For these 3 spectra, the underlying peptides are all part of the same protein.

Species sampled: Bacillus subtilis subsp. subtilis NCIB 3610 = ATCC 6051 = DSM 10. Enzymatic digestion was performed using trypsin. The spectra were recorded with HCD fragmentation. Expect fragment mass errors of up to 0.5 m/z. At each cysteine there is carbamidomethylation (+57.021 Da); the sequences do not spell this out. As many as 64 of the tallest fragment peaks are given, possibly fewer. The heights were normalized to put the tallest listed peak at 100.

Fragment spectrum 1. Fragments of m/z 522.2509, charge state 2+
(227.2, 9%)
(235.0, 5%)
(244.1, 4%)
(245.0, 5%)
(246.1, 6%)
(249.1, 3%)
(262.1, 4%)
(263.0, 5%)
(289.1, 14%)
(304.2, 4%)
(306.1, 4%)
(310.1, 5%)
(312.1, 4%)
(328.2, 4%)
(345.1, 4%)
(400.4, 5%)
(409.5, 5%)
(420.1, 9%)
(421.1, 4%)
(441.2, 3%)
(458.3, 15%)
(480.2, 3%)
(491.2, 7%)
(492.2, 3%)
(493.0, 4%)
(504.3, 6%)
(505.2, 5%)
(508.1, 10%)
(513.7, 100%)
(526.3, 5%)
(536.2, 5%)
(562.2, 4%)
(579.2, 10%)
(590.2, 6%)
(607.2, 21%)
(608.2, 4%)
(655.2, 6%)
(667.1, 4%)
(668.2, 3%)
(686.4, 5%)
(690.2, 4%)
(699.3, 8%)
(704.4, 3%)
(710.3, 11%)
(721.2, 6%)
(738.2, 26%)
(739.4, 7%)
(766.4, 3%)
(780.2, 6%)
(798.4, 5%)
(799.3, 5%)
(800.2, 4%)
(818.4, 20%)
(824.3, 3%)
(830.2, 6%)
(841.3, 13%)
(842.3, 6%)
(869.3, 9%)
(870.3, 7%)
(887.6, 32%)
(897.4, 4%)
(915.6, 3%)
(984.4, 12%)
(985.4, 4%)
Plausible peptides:
1. RGMYVMMR: confident
Identified fragments: y2-NH3 = 289.1 | y2 = 306.1 | b3-NH3 = 328.2 | b3 = 345.1 | y3-NH3 = 420.1 | b4-NH3 = 491.2 | b4 = 508.1 | y4 = 536.2 | a5 = 579.2 | b5-NH3 = 590.2 | b5 = 607.2 | b5 13C = 608.2 | y5 = 699.3 | a6 = 710.3 | b6-NH3 = 721.2 | b6 = 738.2 | b6 13C = 739.4 | y6 = 830.2 | a7 = 841.3 | b7 = 869.3 | y7 = 887.6

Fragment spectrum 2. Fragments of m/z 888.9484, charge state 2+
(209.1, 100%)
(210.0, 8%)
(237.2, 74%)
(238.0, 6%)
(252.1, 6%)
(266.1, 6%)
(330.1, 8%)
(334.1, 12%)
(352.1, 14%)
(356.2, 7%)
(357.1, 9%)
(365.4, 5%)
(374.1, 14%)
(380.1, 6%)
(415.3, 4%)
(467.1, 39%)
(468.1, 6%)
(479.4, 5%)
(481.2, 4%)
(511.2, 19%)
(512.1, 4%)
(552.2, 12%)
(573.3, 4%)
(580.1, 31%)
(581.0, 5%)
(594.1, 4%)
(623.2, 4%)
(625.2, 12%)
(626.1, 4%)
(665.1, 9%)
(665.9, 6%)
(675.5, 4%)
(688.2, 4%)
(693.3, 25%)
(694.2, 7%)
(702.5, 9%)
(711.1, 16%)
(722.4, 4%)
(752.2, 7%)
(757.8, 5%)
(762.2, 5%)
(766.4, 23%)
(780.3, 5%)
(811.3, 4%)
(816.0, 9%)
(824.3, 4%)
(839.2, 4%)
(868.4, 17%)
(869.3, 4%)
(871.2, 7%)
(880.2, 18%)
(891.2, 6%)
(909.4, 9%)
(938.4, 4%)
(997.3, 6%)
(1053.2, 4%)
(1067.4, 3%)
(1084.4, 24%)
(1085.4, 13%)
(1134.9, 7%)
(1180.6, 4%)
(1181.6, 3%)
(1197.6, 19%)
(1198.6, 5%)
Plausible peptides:
1. HVDDLLSEGSVNHQVK: confident
Identified fragments: a2 = 209.1 | b2 = 237.2 | b3-H2O = 334.1 | b3 = 352.1 | y3-H2O = 356.2 | y3-NH3 = 357.1 | y3 = 374.1 | b4 = 467.1 | b4 13C = 468.1 | y4 = 511.2 | y4 13C = 512.1 | a5 = 552.2 | b5 = 580.1 | b5 13C = 581.0 | y5 = 625.2 | y5 13C = 626.1 | b6 = 693.3 | b6 13C = 694.2 | b13²⁺ = 702.5 | a7 = 752.2 | b14²⁺ = 766.4 | b7 = 780.3 | y7 = 811.3 | b15²⁺ = 816.0 | y8 = 868.4 | y8 13C = 869.3 | prec-H2O²⁺ = 880.2 | b8-H2O = 891.2 | b8 = 909.4 | a9 = 938.4 | y10-NH3 = 1067.4 | y10 = 1084.4 | y10 13C = 1085.4 | y11-NH3 = 1180.6 | y11-NH3 13C = 1181.6 | y11 = 1197.6 | y11 13C = 1198.6

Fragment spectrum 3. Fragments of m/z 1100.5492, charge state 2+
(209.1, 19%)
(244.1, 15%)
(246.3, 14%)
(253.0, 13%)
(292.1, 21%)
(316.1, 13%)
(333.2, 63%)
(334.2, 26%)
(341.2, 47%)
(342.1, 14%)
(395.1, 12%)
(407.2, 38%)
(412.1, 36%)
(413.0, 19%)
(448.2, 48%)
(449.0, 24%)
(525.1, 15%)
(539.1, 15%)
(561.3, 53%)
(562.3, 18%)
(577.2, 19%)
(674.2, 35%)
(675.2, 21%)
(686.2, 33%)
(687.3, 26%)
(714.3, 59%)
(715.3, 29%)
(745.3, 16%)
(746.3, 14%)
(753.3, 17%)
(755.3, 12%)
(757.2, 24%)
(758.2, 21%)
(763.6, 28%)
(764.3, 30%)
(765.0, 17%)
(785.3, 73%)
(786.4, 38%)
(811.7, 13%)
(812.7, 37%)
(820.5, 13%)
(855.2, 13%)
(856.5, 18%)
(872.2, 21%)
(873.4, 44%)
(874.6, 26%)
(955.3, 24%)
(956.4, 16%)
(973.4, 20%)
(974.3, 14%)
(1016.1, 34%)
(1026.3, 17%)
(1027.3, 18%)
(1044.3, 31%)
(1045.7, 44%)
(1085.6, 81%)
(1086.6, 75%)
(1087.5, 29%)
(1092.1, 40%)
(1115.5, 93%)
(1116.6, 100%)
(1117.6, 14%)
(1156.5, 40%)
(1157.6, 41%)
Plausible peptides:
1. AVYQDHASTAAPDQALLDSVK: confident
Identified fragments: y2 = 246.3 | b3-H2O or y3-NH3 = 316.1 | y3 = 333.2 | b3 = 334.2 | y4 = 448.2 | y5 = 561.3 | y5 13C = 562.3 | b5 = 577.2 | y6 = 674.2 | b6 = 714.3 | b6 13C = 715.3 | y7 = 745.3 | b7 = 785.3 | b7 13C = 786.4 | y16²⁺ = 812.7 | b16²⁺ = 820.5 | y8-NH3 = 856.5 | b8 = 872.2 | y8 = 873.4 | b9-H2O = 955.3 | b9 = 973.4 | b9 13C = 974.3 | b10-H2O = 1026.3 | b10 = 1044.3 | y10 = 1085.6 | b11 = 1115.5 | y11 = 1156.5

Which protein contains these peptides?
Adenine deaminase (adeC, P39761).

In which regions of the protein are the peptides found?
RGMYVMMR (235-242), HVDDLLSEGSVNHQVK (273-288), AVYQDHASTAAPDQALLDSVK (355-375).

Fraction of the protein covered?
45 of 577 residues covered (8%).